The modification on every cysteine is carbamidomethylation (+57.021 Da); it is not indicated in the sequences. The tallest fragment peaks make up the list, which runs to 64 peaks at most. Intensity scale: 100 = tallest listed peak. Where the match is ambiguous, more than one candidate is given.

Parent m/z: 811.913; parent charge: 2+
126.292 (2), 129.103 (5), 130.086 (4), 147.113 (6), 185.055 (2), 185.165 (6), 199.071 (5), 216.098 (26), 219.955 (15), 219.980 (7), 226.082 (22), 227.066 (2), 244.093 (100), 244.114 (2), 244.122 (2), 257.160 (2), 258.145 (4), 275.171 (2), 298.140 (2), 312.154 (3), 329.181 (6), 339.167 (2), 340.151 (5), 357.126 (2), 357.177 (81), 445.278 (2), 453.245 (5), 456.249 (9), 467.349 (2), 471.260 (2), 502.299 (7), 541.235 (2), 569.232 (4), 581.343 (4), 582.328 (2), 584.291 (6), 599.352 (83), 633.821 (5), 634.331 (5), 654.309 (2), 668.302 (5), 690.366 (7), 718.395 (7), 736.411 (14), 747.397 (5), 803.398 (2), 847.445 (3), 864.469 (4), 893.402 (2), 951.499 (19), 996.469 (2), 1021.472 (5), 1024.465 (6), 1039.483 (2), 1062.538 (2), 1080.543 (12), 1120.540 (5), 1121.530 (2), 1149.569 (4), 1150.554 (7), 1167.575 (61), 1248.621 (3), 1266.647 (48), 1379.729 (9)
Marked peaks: 244.09 is b2 | 599.35 is y6 | 357.18 is b3 | 1167.58 is y11 | 1266.65 is y12 | 216.10 is a2 | 226.08 is b2-H2O | 951.50 is y9 | 736.41 is y7 | 1080.54 is y10 | 456.25 is b4 | 1379.73 is y13 | 502.30 is y5 | 1150.55 is y11-NH3 | 690.37 is y13²⁺ | 1024.47 is b9 | 584.29 is y11²⁺ | 329.18 is a3 | 147.11 is y1 | 633.82 is y12²⁺ | 453.25 is internal PGGLQ | 340.15 is b3-NH3 | 129.10 is y1-H2O | 258.15 is y2-NH3 | 1149.57 is y11-H2O | 130.09 is y1-NH3 | 864.47 is y8 | 847.45 is y8-NH3 | 582.33 is y6-NH3 | 257.16 is y2-H2O | 227.07 is b2-NH3 | 445.28 is y4 | 339.17 is b3-H2O | 275.17 is y2 | 996.47 is a9 | 1062.54 is y10-H2O | 803.40 is prec-NH3²⁺ | 1121.53 is b10 | 654.31 is b6-H2O
Candidates, best first:
- NEIVSESQHPGGLQK, 0.99
Share of listed intensity explained: 86%
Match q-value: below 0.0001
Protein: Titin (sls, Q9I7U4)
Location: 986-1000
Protein's organism: Drosophila melanogaster
Residues the ladder does not order: N1-E2, G12-L13

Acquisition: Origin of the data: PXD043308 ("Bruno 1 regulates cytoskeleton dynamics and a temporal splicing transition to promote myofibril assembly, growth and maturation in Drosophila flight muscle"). Derived from Drosophila melanogaster. Sample details: material: flight muscle. enzyme=trypsin. The instrument was Q Exactive HF, and the fragmentation method was HCD.